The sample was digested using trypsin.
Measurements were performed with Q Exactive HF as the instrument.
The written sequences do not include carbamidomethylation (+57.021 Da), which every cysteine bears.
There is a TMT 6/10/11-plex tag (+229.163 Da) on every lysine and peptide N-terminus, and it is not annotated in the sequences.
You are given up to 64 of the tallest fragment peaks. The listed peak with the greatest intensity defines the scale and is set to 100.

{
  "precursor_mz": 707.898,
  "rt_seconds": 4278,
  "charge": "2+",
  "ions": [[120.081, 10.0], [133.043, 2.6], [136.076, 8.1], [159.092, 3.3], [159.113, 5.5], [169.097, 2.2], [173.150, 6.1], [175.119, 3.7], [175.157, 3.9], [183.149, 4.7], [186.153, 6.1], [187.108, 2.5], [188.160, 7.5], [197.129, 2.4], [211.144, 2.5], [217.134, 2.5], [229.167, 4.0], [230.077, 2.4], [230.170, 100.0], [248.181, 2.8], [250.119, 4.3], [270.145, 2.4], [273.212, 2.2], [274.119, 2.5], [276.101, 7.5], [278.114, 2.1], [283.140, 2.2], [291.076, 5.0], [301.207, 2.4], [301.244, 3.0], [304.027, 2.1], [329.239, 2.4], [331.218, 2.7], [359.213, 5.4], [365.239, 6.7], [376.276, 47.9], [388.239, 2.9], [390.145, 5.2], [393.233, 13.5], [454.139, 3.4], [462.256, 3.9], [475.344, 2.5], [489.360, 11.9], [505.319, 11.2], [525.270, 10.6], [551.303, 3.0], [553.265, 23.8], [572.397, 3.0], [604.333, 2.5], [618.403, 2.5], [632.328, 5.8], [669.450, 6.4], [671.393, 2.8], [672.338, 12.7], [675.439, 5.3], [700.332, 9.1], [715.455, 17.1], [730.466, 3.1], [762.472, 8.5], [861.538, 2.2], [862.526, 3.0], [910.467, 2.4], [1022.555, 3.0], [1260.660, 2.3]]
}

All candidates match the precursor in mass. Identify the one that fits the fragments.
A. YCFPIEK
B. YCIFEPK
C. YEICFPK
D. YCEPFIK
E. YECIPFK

A, sequence YCFPIEK.

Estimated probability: 0.90
Peak identities:
376.28 → y1 +K
505.32 → y2 +E
618.40 → y3 +I
715.46 → y4 +P
862.53 → y5 +F
1022.56 → y6 +C
393.23 → b1 +Y
553.27 → b2 +C
700.33 → b3 +F
910.47 → b5 +PI
365.24 → a1
525.27 → a2
672.34 → a3
120.08 → immonium F
133.04 → immonium C(cam)
136.08 → immonium Y
230.17 → tag ion